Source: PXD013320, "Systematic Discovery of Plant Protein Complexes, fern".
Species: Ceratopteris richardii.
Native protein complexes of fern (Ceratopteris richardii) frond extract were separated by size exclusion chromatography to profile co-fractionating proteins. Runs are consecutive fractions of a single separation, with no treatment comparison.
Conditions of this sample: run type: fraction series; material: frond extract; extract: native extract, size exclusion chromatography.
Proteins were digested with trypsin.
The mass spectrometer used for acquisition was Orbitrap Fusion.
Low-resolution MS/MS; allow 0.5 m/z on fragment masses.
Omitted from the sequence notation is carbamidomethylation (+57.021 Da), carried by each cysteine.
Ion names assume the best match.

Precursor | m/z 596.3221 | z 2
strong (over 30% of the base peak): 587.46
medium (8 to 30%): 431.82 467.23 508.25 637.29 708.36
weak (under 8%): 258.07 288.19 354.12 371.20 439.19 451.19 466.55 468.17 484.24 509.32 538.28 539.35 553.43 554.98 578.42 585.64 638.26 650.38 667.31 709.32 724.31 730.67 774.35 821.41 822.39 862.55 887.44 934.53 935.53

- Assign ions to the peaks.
  288.19 y(2) +LR | 451.19 y(3) +Y | 508.25 y(4) +G | 637.29 y(5) +E | 708.36 y(6) +A | 821.41 y(7) +L | 934.53 y(8) +L | 371.20 b(3) +QEL | 354.12 b(3)-NH3 | 467.23 b(4)-NH3 | 538.28 b(5)-NH3 | 667.31 b(6)-NH3 | 587.46 p-H2O++ | 468.17 b(4)-NH3 iso1 | 509.32 y(4) iso1 | 539.35 b(5)-NH3 iso1 | 638.26 y(5) iso1 | 709.32 y(6) iso1 | 822.39 y(7) iso1 | 935.53 y(8) iso1

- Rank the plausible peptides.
  QELLAEGYLR
Reliability: firm

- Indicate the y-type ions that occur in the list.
  y2, y3, y4, y5, y6, y7 and y8.

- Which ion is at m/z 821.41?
  At m/z 821.41 the ion is y(7), which denotes the last 7 residues (LAEGYLR), charge 1+.